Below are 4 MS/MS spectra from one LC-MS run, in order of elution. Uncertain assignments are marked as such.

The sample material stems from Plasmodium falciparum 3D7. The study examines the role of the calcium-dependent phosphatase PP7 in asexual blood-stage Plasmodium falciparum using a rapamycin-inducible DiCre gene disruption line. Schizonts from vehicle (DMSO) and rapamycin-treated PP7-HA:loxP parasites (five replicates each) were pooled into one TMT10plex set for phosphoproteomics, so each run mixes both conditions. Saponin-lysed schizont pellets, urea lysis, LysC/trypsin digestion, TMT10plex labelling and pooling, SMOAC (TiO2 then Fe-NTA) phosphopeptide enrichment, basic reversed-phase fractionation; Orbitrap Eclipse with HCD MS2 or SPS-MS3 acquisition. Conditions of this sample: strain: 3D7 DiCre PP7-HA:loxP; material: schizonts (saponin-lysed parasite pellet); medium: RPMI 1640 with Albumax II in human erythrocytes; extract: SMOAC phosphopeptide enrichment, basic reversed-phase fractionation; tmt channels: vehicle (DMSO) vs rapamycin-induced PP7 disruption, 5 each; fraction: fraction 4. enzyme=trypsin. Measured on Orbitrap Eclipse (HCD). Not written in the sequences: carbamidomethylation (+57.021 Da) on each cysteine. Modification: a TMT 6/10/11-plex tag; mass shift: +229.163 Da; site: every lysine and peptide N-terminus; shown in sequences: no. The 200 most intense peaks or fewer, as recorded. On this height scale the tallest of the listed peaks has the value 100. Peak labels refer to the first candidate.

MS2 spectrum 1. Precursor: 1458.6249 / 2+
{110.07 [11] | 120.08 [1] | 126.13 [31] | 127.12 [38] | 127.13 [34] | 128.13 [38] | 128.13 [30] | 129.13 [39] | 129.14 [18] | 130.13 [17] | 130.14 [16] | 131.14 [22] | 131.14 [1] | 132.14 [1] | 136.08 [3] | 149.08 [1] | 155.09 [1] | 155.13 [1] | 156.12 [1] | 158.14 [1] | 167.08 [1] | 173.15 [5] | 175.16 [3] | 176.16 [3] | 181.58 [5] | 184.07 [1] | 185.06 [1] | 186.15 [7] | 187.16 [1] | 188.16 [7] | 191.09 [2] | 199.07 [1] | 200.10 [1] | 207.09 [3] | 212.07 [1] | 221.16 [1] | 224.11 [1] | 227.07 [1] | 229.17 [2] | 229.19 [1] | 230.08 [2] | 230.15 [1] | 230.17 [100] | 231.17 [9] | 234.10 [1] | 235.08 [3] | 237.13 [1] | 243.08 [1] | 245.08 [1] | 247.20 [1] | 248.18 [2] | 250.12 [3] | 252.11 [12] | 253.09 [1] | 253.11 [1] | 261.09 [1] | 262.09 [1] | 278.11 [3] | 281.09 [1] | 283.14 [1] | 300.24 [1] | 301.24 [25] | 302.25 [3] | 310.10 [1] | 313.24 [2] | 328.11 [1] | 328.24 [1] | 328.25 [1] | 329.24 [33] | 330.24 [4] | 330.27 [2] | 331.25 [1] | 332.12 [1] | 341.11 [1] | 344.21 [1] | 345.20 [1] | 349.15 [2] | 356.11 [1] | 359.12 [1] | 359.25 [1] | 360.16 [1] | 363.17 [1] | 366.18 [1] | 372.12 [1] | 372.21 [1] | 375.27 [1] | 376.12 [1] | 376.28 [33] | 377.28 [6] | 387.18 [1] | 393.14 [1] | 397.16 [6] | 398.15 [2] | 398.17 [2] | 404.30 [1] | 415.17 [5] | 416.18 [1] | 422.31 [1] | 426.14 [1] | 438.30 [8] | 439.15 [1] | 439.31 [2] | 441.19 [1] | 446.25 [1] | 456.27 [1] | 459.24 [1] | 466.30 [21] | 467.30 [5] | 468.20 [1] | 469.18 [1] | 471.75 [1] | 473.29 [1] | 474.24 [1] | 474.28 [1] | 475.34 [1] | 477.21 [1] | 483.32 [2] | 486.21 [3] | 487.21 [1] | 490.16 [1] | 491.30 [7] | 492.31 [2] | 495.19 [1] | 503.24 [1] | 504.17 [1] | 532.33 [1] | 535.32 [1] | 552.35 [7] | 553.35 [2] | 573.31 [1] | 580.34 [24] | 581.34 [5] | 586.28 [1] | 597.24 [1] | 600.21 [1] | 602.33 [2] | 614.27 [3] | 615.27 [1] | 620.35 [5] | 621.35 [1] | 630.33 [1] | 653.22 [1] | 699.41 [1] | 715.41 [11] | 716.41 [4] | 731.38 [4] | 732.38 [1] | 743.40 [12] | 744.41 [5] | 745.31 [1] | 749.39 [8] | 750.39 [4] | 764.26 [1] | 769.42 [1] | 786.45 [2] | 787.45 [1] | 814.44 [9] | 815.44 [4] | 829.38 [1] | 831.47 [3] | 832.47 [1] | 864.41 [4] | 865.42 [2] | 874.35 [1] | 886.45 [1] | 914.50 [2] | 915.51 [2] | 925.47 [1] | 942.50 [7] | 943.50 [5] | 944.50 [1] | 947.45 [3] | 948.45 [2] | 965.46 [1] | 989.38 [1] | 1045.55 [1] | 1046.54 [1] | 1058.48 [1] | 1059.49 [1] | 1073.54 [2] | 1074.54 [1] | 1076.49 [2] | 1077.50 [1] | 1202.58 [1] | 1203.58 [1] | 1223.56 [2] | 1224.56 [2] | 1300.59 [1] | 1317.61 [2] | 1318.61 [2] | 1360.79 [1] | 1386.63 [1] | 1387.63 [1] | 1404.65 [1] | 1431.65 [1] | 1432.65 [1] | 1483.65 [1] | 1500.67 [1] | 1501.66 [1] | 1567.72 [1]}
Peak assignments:
* 376.28 = y1
* 491.30 = y2
* 620.35 = y3
* 749.39 = y4
* 864.41 = y5
* 329.24 = b1
* 466.30 = b2
* 580.34 = b3
* 743.40 = b4
* 814.44 = b5
* 942.50 = b6
* 1073.54 = b7
* 1202.58 = b8
* 1317.61 = b9
* 1431.65 = b10
* 359.25 = y1-NH3
* 473.29 = y2-H2O
* 474.28 = y2-NH3
* 602.33 = y3-H2O
* 731.38 = y4-H2O
* 947.45 = y6-H3PO4
* 1076.49 = y7-H3PO4
* 1223.56 = y8-H3PO4
* 1386.63 = y9-H3PO4
* 1500.67 = y10-H3PO4
* 925.47 = b6-NH3
* 1300.59 = b9-NH3
* 301.24 = a1
* 438.30 = a2
* 552.35 = a3
* 715.41 = a4
* 786.45 = a5
* 914.50 = a6
* 1045.55 = a7
* 200.10 = int AQ
* 224.11 = int HN-CO
* 227.07 = int ED-H2O
* 230.08 = int DN
* 243.08 = int ME-H2O
* 245.08 = int ED
* 250.12 = int NY-CO
* 252.11 = int HN
* 261.09 = int ME
* 278.11 = int NY
* 341.11 = int EDN-H2O
* 349.15 = int NYA
* 359.12 = int EDN
* 363.17 = int YAQ
* 376.12 = int MED
* 393.14 = int DNY
* 415.17 = int HNY
* 477.21 = int NYAQ
* 486.21 = int HNYA
* 490.16 = int MEDN
* 504.17 = int QMED
* 110.07 = immonium H
* 120.08 = immonium F
* 136.08 = immonium Y
* 230.17 = cleaved tag
* 126.13 = reporter ion
* 127.12 = reporter ion
* 127.13 = reporter ion
* 128.13 = reporter ion
* 128.13 = reporter ion
* 129.13 = reporter ion
* 129.14 = reporter ion
* 130.13 = reporter ion
* 130.14 = reporter ion
* 131.14 = reporter ion
* 131.14 = reporter ion
* 132.14 = reporter ion isotope
* 231.17 = cleaved tag isotope
* 253.11 = int HN isotope
* 302.25 = a1 isotope
* 330.24 = b1 isotope
* 377.28 = y1 isotope
* 416.18 = int HNY isotope
* 439.31 = a2 isotope
* 467.30 = b2 isotope
* 487.21 = int HNYA isotope
* 492.31 = y2 isotope
* 553.35 = a3 isotope
* 581.34 = b3 isotope
* 621.35 = y3 isotope
* 716.41 = a4 isotope
* 732.38 = y4-H2O isotope
* 744.41 = b4 isotope
* 750.39 = y4 isotope
* 787.45 = a5 isotope
* 815.44 = b5 isotope
* 865.42 = y5 isotope
* 915.51 = a6 isotope
* 943.50 = b6 isotope
* 944.50 = b6 2nd isotope
* 948.45 = y6-H3PO4 isotope
* 1046.54 = a7 isotope
* 1074.54 = b7 isotope
* 1077.50 = y7-H3PO4 isotope
* 1203.58 = b8 isotope
* 1224.56 = y8-H3PO4 isotope
* 1318.61 = b9 isotope
* 1387.63 = y9-H3PO4 isotope
* 1432.65 = b10 isotope
* 1501.66 = y10-H3PO4 isotope
Candidate: VHNYAQMEDNYFET[Phospho]DEEDK at M+1
Confidence: almost certain
Close rivals: none close
Theoretical neutral mass: 2914.2410 Da
Backbone bonds with an ion: 15 of 18
From protein: Chromodomain-helicase-DNA-binding protein 1 homolog, putative (PF3D7_1023900, Q8IJG6)
Species: Plasmodium falciparum
Neutral mass: 2915.235 Da (M+1 peak)

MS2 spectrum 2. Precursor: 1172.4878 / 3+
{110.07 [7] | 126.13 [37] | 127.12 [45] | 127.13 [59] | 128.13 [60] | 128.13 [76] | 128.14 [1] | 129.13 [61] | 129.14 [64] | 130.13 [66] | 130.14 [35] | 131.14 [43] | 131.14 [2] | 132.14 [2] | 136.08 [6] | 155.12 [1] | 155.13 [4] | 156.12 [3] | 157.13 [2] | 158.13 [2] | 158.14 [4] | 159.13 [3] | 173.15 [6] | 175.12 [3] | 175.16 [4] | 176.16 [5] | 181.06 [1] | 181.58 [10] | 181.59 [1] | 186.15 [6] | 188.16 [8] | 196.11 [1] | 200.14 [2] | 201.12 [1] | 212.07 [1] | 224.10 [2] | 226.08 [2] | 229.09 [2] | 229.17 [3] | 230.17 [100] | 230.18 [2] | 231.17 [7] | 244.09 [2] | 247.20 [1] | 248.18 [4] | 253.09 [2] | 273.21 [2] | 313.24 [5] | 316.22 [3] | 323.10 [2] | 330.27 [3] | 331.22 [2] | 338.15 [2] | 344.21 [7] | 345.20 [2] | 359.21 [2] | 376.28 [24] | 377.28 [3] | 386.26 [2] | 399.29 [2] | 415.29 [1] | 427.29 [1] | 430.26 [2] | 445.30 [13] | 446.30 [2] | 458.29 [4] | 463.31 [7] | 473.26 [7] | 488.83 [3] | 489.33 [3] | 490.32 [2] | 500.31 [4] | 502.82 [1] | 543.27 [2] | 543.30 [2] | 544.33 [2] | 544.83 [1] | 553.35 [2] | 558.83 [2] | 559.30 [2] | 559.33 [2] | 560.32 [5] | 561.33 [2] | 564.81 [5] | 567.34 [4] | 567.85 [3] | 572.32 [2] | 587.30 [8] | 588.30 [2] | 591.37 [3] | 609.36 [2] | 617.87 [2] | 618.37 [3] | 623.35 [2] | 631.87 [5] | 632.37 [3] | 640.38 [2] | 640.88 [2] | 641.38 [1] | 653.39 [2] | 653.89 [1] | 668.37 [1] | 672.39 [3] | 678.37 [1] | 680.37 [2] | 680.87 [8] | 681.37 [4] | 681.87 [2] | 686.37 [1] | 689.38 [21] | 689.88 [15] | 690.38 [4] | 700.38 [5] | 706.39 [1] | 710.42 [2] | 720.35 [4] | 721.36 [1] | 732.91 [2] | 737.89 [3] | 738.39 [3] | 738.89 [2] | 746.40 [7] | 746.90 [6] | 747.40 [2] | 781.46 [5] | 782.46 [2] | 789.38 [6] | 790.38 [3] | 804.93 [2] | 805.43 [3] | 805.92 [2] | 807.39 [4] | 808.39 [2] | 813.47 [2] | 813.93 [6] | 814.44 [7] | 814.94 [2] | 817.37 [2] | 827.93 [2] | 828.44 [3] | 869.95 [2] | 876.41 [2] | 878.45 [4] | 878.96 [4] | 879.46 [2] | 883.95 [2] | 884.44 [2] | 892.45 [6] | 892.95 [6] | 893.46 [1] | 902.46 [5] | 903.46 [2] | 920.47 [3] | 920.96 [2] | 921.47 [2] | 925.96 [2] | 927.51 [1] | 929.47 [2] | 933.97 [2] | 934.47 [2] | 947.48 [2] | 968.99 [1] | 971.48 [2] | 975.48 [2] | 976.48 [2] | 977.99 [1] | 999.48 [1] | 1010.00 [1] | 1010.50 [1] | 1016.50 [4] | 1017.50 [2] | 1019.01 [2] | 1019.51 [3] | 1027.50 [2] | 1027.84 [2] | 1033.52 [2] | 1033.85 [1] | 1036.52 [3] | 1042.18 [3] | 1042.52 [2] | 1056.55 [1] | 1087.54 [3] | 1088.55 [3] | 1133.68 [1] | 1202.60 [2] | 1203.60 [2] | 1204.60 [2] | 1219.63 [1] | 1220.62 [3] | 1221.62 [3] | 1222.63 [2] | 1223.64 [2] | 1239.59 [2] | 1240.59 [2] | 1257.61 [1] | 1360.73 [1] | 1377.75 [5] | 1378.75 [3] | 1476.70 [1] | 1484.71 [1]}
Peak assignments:
* 376.28 = y1
* 543.27 = y2
* 344.21 = b1
* 500.31 = b2
* 502.82 = b4++
* 1133.68 = b5
* 567.34 = b5++
* 631.87 = b6++
* 1377.75 = b7
* 689.38 = b7++
* 746.40 = b8++
* 827.93 = b9++
* 892.45 = b10++
* 445.30 = y2-H3PO4
* 560.32 = y3-H3PO4
* 720.35 = y4-H3PO4
* 807.39 = y5-H3PO4
* 920.47 = y6-H3PO4
* 558.83 = b5-NH3++
* 623.35 = b6-NH3++
* 1360.73 = b7-NH3
* 680.37 = b7-H2O++
* 680.87 = b7-NH3++
* 737.89 = b8-NH3++
* 883.95 = b10-NH3++
* 933.97 = b11-H3PO4++
* 316.22 = a1
* 136.08 = immonium Y
* 230.17 = cleaved tag
* 126.13 = reporter ion
* 127.12 = reporter ion
* 127.13 = reporter ion
* 128.13 = reporter ion
* 128.13 = reporter ion
* 128.14 = reporter ion
* 129.13 = reporter ion
* 129.14 = reporter ion
* 130.13 = reporter ion
* 130.14 = reporter ion
* 131.14 = reporter ion
* 131.14 = reporter ion
* 132.14 = reporter ion isotope
* 231.17 = cleaved tag isotope
* 377.28 = y1 isotope
* 446.30 = y2-H3PO4 isotope
* 559.33 = b5-NH3++ isotope
* 561.33 = y3-H3PO4 isotope
* 567.85 = b5++ isotope
* 632.37 = b6++ isotope
* 681.37 = b7-NH3++ isotope
* 681.87 = b7-NH3++ 2nd isotope
* 689.88 = b7++ isotope
* 690.38 = b7++ 2nd isotope
* 721.36 = y4-H3PO4 isotope
* 738.39 = b8-NH3++ isotope
* 738.89 = b8-NH3++ 2nd isotope
* 746.90 = b8++ isotope
* 747.40 = b8++ 2nd isotope
* 808.39 = y5-H3PO4 isotope
* 828.44 = b9++ isotope
* 884.44 = b10-NH3++ isotope
* 892.95 = b10++ isotope
* 893.46 = b10++ 2nd isotope
* 921.47 = y6-H3PO4 isotope
* 934.47 = b11-H3PO4++ isotope
* 1378.75 = b7 isotope
Candidate: NRKFEEDNYET[Phospho]S[Phospho]T[Phospho]ANISCDS[Phospho]K
Confidence: more likely than not
Close rivals: NRKFEEDNYET[Phospho]S[Phospho]T[Phospho]ANIS[Phospho]CDSK (less likely)
From protein: Metacaspase-2 (MCA2, Q8IL84)
Species: Plasmodium falciparum
Neutral mass: 3514.442 Da

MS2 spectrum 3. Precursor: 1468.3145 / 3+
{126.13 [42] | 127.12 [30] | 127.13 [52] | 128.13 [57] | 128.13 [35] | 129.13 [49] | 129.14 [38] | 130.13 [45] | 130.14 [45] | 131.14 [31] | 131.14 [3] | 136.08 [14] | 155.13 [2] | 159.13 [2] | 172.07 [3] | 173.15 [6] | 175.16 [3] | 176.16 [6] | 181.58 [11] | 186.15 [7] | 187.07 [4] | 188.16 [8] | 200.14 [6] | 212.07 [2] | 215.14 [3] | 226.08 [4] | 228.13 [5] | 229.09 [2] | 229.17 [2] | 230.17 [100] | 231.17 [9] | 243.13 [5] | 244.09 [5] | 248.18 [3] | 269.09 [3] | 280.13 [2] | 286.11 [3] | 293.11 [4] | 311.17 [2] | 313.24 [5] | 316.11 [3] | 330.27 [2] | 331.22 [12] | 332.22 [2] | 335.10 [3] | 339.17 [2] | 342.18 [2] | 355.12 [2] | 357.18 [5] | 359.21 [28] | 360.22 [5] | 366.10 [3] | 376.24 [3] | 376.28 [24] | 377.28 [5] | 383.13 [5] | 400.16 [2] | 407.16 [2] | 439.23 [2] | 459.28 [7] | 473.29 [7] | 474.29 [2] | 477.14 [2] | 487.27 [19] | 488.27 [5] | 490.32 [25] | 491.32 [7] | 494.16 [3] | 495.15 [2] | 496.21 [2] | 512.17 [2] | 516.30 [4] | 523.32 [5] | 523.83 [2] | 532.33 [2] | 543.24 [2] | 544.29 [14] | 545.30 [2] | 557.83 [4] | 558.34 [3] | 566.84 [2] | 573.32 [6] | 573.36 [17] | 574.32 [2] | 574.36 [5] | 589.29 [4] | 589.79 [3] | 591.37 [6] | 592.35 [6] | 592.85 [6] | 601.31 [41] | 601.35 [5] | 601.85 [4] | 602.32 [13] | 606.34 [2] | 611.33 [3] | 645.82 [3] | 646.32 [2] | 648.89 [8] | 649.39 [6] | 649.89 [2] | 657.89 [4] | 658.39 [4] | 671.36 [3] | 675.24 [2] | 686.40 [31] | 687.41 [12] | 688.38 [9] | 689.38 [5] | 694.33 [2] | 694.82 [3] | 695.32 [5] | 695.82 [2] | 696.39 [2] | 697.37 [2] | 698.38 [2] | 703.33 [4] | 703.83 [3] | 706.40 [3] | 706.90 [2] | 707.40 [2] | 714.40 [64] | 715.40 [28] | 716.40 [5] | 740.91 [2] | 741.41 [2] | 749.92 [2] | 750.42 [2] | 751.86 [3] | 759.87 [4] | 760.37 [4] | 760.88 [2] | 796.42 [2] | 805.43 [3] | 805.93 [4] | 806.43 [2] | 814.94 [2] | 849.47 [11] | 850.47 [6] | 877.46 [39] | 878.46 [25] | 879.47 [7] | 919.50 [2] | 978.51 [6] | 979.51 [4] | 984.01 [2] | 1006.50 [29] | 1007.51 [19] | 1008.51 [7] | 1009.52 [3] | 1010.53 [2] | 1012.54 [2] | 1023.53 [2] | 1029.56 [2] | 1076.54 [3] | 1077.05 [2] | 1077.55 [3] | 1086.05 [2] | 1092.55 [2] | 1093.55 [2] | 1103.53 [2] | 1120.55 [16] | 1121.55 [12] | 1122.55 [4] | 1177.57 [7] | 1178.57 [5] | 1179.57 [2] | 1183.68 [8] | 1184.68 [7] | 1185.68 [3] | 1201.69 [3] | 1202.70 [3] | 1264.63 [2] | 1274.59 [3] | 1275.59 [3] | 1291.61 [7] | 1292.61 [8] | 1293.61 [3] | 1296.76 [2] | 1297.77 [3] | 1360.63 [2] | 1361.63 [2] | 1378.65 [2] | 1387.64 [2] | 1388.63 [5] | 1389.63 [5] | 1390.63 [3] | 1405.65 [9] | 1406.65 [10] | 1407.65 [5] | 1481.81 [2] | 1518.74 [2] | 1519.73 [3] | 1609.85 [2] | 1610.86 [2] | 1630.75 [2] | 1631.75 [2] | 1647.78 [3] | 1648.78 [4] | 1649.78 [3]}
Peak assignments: no ion series assigned
Candidate: no reliable match
Neutral mass: 4401.922 Da

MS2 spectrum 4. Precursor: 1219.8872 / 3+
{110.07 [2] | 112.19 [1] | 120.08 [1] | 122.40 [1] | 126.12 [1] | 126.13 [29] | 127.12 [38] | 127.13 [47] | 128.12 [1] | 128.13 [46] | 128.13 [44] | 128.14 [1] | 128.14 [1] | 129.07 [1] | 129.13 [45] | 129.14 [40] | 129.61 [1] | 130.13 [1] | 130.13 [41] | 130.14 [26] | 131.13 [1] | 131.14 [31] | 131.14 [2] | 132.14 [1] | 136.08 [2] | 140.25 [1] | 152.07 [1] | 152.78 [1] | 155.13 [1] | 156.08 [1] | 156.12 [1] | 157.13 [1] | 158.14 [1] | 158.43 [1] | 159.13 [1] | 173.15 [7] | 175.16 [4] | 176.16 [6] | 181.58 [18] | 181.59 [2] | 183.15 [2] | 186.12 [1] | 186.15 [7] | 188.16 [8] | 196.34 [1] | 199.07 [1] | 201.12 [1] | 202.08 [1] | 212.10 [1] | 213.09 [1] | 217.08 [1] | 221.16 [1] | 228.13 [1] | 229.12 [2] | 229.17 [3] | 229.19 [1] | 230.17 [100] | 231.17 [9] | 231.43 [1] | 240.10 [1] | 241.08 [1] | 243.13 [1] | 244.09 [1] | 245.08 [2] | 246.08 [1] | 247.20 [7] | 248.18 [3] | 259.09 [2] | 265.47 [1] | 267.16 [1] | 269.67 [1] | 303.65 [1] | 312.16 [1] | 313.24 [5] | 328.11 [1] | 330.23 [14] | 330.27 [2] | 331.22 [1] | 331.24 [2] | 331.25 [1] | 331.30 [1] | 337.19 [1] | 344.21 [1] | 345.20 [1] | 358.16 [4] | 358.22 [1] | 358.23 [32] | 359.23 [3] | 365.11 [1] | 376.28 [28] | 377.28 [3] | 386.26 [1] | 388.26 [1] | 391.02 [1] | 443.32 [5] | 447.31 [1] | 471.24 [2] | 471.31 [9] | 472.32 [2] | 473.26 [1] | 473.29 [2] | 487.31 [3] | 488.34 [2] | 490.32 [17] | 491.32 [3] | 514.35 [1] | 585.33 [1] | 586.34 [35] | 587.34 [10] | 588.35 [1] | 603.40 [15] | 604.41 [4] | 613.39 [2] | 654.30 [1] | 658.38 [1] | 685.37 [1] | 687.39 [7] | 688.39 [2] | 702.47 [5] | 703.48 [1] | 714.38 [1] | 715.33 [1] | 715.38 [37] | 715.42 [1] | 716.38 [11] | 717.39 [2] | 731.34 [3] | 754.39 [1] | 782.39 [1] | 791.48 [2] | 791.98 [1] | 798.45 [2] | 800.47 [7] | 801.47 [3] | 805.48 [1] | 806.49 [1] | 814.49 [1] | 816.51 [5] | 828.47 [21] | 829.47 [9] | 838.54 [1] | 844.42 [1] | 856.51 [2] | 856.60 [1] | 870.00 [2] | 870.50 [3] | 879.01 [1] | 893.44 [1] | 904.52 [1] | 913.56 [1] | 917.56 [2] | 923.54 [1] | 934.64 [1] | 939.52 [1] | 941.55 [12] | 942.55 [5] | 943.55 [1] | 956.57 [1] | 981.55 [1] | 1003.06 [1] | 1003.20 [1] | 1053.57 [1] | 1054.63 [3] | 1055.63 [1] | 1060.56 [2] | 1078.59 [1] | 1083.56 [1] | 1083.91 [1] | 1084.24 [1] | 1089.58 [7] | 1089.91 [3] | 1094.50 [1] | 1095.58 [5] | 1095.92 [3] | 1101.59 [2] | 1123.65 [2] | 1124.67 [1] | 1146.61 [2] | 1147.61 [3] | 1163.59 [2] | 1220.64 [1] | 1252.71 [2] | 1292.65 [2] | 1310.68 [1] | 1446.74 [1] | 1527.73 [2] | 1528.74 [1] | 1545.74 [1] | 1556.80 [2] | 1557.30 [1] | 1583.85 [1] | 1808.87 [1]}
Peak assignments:
* 376.28 = y1
* 490.32 = y2
* 603.40 = y3
* 702.47 = y4
* 816.51 = y5
* 917.56 = y6
* 358.23 = b1
* 471.31 = b2
* 586.34 = b3
* 715.38 = b4
* 828.47 = b5
* 941.55 = b6
* 1054.63 = b7
* 473.29 = y2-NH3
* 1060.56 = y7-NH3
* 1146.61 = y8-H3PO4
* 923.54 = b6-H2O
* 1123.65 = b8-H3PO4
* 1252.71 = b9-H3PO4
* 805.48 = b10-H3PO4++
* 870.00 = b11-H3PO4++
* 330.23 = a1
* 443.32 = a2
* 687.39 = a4
* 800.47 = a5
* 913.56 = a6
* 201.12 = int ID-CO
* 217.08 = int DE-CO
* 228.13 = int LN
* 229.12 = int ID
* 243.13 = int EI
* 244.09 = int QD
* 245.08 = int DE
* 358.16 = int IDE
* 471.24 = int IDEI
* 487.31 = int EK
* 654.30 = int S[Phospho]EK
* 230.17 = cleaved tag
* 126.12 = reporter ion
* 126.13 = reporter ion
* 127.12 = reporter ion
* 127.13 = reporter ion
* 128.12 = reporter ion
* 128.13 = reporter ion
* 128.13 = reporter ion
* 128.14 = reporter ion
* 128.14 = reporter ion
* 129.13 = reporter ion
* 129.14 = reporter ion
* 130.13 = reporter ion
* 130.13 = reporter ion
* 130.14 = reporter ion
* 131.13 = reporter ion
* 131.14 = reporter ion
* 131.14 = reporter ion
* 132.14 = reporter ion isotope
* 231.17 = cleaved tag isotope
* 331.24 = a1 isotope
* 359.23 = b1 isotope
* 377.28 = y1 isotope
* 472.32 = b2 isotope
* 491.32 = y2 isotope
* 587.34 = b3 isotope
* 588.35 = b3 2nd isotope
* 604.41 = y3 isotope
* 688.39 = a4 isotope
* 703.48 = y4 isotope
* 716.38 = b4 isotope
* 717.39 = b4 2nd isotope
* 801.47 = a5 isotope
* 829.47 = b5 isotope
* 870.50 = b11-H3PO4++ isotope
* 942.55 = b6 isotope
* 943.55 = b6 2nd isotope
* 1055.63 = b7 isotope
* 1124.67 = b8-H3PO4 isotope
* 1147.61 = y8-H3PO4 isotope
Candidate: QIDEIIIS[Phospho]EKES[Phospho]S[Phospho]QDS[Phospho]CTNVLNK
Confidence: almost certain
Close rivals: none close
Theoretical neutral mass: 3656.6345 Da
Error: +1.5 ppm
Backbone bonds with an ion: 13 of 22
From protein: Bromodomain protein, putative (PF3D7_0110500, Q8I240)
Species: Plasmodium falciparum
Neutral mass: 3656.640 Da